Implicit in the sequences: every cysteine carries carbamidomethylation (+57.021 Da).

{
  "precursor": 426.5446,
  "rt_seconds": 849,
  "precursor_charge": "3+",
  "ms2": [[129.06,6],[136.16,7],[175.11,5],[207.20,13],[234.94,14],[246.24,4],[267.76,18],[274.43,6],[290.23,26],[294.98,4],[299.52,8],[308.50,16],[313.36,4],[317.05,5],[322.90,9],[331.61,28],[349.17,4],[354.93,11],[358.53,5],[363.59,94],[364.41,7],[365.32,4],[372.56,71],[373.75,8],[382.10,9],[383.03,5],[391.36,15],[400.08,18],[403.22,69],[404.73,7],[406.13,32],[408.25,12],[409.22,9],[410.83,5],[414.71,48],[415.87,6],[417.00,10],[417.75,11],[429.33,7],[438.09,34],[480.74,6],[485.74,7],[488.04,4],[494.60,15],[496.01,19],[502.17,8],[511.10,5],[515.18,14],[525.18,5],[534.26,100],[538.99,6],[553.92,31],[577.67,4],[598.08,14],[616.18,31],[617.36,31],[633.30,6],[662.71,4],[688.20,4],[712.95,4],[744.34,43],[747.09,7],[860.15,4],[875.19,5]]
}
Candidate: KQEETQMLDR, 99%
Chemical formula: C51H88N16O20S
Calculated mass: 1276.6082 Da
Precursor error: +3.0 ppm
Cleavages seen: 7 of 9
Protein's organism: Trichococcus patagoniensis
Measured neutral mass: 1276.612 Da
Order not shown by the fragments: K1-Q2
Labelled peaks: 129.06 = b2 2+, 175.11 = y1, 267.76 = y4 2+, 290.23 = y2, 308.50 = b5 2+, 322.90 = y5-H2O 2+, 331.61 = y5 2+, 372.56 = b6 2+, 382.10 = y6 2+, 403.22 = y3, 438.09 = b7 2+, 485.74 = b8-H2O 2+, 494.60 = b8 2+, 515.18 = b4, 534.26 = y4, 616.18 = b5, 744.34 = b6

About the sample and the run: Sample source (organism): Trichococcus patagoniensis. Experimental condition: strain: DSM 18806T; material: cells; treatment: growth at 30 °C; extract: French press lysate, in-gel tryptic digest; fraction: gel slice c. enzyme=trypsin. Run on LTQ Orbitrap, fragmented with CID. The fragment scans are low resolution (about ±0.5 m/z).